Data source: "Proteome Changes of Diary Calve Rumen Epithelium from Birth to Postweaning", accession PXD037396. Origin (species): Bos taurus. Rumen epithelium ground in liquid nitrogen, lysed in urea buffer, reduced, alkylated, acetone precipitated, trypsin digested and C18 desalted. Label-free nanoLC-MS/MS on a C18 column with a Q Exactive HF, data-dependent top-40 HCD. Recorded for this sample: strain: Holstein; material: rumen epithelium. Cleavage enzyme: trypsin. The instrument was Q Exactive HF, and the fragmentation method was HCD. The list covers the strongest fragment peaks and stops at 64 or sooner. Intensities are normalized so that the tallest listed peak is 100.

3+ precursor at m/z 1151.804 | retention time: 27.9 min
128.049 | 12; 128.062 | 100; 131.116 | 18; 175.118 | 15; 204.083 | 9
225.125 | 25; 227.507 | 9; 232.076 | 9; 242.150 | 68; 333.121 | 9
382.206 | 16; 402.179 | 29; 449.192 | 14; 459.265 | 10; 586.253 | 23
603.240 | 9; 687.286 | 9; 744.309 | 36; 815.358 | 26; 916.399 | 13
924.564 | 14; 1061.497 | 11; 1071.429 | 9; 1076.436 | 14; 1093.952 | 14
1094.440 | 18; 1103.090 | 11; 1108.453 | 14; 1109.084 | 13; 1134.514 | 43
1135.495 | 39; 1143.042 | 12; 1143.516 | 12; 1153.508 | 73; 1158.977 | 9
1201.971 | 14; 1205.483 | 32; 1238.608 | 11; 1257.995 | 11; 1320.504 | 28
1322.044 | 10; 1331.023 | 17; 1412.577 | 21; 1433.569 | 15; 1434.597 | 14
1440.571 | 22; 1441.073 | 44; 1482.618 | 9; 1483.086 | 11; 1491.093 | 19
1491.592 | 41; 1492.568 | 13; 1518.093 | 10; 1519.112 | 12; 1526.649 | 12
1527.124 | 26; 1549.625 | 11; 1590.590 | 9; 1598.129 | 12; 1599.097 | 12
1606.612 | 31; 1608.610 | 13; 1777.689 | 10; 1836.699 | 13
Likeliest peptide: IQC[+57.0215]ATGYEQSEHNVC[+57.0215]QDIDEC[+57.0215]TAGTHNC[+57.0215]R - confident
Modifications: carbamidomethylation on C3, carbamidomethylation on C15, carbamidomethylation on C21 and carbamidomethylation on C28; Formula: C135H209N45O54S4; Calculated monoisotopic mass: 3452.3874 Da; Matched intensity: 47%; Bonds covered: 18 of 28; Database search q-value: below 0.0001; Taxon: Bos taurus; Measured neutral mass: 3452.390 Da
Interpreted peaks:
175.12  y1 +R
449.19  y3 +NC[+57.0215]
586.25  y4 +H
687.29  y5 +T
744.31  y6 +G
815.36  y7 +A
916.40  y8 +T
1076.44  y9 +C[+57.0215]
1205.48  y10 +E
603.24  y10++
1320.50  y11 +D
1433.57  y12 +I
1836.70  y15 +C[+57.0215]QD
1093.95  y18++ +HNV
1201.97  y20++ +SE
1440.57  y24++
1491.09  y25++ +T
1606.61  y27++ +C[+57.0215]A
242.15  b2 +IQ
402.18  b3 +C[+57.0215]
1434.60  b25++
1518.09  y26-NH3++
1598.13  y27-NH3++
225.13  b2-NH3
333.12  int(C[+57.0215]AT)
1441.07  y24++ iso1
1491.59  y25++ iso1